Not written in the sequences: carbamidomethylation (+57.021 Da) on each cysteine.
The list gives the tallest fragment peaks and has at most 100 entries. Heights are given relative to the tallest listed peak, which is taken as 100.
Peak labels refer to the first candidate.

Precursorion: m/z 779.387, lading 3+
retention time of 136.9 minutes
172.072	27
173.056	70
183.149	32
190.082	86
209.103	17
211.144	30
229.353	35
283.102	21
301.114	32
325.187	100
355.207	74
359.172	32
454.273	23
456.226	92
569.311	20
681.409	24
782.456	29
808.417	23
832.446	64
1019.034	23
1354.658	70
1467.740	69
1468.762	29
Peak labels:
* 355.207 = y3 +HAK
* 454.273 = y4 +V
* 681.409 = y6 +NL
* 782.456 = y7 +T
* 1354.658 = y13
* 1467.740 = y14 +L
* 173.056 = b2 +DG
* 301.114 = b3 +Q
* 283.102 = b3-H2O
* 183.149 = internal PL-CO
* 209.103 = internal HA
* 211.144 = internal PL
* 325.187 = internal PLN
* 359.172 = internal LNM
* 456.226 = internal PLNM
* 569.311 = internal PLNMI
Potential peptides:
1) DGQPLNMILDDGGDLTNLVHAK: 0.90
Calculated mass: 2335.1478 Da
Backbone bonds with an ion: 8 of 21
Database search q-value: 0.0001
Protein match: Adenosylhomocysteinase (ahcy-1, P27604)
Position in protein: 123-144
Organism: Caenorhabditis elegans
Neutral mass: 2335.139 Da
Residues whose order the peaks leave open: D1-G2, P4-I8, D10-L15, N17-L18, H20-K22

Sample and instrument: Sample species: Caenorhabditis elegans. Sample conditions: material: whole animals, neuronal proteins labelled by TurboID; genotype: pkc-1(nj3) loss of function; pan-neuronal TurboID; time: young adult; extract: streptavidin-enriched proteins, total peptides. Cleavage enzyme: trypsin. Measured on Q Exactive HF (HCD).